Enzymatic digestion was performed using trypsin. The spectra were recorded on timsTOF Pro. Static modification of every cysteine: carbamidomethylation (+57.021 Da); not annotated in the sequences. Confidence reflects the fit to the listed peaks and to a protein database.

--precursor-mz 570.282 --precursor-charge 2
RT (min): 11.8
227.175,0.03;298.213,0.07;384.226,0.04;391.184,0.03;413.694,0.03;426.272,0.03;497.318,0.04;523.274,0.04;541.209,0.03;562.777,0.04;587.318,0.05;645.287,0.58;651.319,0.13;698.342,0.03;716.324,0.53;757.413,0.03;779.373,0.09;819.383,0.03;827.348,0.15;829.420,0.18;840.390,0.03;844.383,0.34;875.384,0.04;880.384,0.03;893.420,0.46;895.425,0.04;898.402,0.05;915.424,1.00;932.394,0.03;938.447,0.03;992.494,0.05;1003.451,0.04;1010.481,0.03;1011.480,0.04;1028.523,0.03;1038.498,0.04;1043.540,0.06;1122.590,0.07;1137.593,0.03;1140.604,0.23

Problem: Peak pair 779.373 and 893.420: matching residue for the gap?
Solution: A gap of 114.047 fits asparagine (N), residue mass 114.043.

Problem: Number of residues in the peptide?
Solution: Peptide length = 9 residues.

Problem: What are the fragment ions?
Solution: 651.319 -> y5, 779.373 -> y6, 893.420 -> y7, 992.494 -> y8, 587.318 -> y5-CH4SO, 829.420 -> y7-CH4SO

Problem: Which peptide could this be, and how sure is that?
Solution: FVNQEM(+15.99)LSR
Certainty: confident, 98%

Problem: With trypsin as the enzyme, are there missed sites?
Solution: It has none.

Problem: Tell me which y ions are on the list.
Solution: y5, y6, y7 and y8.